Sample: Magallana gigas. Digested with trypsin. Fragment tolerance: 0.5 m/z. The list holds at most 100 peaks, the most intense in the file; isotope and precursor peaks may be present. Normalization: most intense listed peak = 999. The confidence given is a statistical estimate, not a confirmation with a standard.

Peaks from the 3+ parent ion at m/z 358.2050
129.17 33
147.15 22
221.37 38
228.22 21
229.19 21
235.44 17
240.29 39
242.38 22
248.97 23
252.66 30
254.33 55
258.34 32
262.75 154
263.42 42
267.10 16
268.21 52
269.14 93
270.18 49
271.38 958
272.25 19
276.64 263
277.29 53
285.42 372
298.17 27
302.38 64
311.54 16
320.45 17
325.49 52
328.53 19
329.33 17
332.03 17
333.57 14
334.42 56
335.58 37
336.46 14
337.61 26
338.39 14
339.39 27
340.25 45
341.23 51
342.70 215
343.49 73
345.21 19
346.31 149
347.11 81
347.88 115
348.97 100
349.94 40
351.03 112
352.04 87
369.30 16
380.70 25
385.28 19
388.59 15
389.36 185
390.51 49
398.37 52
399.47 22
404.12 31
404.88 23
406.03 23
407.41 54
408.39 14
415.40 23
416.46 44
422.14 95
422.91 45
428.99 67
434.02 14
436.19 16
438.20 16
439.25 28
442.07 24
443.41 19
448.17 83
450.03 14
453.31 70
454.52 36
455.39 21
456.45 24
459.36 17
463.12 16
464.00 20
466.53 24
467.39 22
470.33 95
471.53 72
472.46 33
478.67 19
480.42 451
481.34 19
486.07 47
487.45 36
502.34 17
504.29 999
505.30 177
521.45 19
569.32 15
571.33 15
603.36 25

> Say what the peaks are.
147.15 is y1 +K, 389.36 is y3 +LE, 504.29 is y4 +D, 603.36 is y5 +V, 480.42 is y8(2+) +KNN, 242.38 is b2 +IK, 470.33 is b4 +NN, 285.42 is b5(2+) +V, 342.70 is b6(2+) +D, 390.51 is y3 isotope, 505.30 is y4 isotope

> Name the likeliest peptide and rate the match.
IKNNVDLEK (0.99)